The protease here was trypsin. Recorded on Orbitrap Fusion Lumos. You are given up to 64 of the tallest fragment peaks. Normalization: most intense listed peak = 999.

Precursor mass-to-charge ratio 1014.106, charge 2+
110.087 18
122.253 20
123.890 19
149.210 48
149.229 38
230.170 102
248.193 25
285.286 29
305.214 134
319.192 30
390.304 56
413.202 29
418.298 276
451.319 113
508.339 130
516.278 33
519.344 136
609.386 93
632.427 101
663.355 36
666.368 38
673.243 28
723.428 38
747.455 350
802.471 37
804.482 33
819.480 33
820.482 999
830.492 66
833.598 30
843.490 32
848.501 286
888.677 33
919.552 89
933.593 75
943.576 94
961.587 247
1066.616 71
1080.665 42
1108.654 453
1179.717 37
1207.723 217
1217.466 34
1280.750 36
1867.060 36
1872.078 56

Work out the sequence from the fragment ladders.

The neutral mass of the precursor (m/z 1014.106, 2+) is 2026.197 Da.

From a start of water plus a proton (19.018), the y ions read from the C-terminal end:
y1 451.319: +432.301 = K(+304.21)
y2 508.339: +57.020 = G
y3 609.386: +101.047 = T
y4 723.428: +114.042 = N
y5 820.482: +97.054 = P
y6 919.552: +99.070 = V
y7 1066.616: +147.064 = F
y9 1280.750: +214.134 = a gap that may be L/I + T (this step gives no order)
Interval from the last y ion to the full peptide (MH+): 746.45 = a gap, not read here

Reading from the N-terminal end, the b series starts at a proton (1.007):
b1 418.298: +417.291 = L/I with the terminal +304.21
b2 519.344: +101.046 = T
b3 632.427: +113.083 = L/I
b4 747.455: +115.028 = D
b5 848.501: +101.046 = T
b6 961.587: +113.086 = L/I
b7 1108.654: +147.067 = F
b8 1207.723: +99.069 = V

The matched peptide reads (tmtpro)-LTLDTIFVPNTGK(tmtpro) and has a calculated mass of 2026.196 Da. Note that the steps do not separate L from I.

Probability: 99%
Fragment matches: y1 at 451.319, y2 at 508.339, y3 at 609.386, y4 at 723.428, y5 at 820.482, y6 at 919.552, y7 at 1066.616, y9 at 1280.750, b1 at 418.298, b2 at 519.344, b3 at 632.427, b4 at 747.455, b5 at 848.501, b6 at 961.587, b7 at 1108.654, b8 at 1207.723, y5-H2O at 802.471, b5-H2O at 830.492, b6-H2O at 943.576, a1 at 390.304, a6 at 933.593, a7 at 1080.665, whole tag at 305.214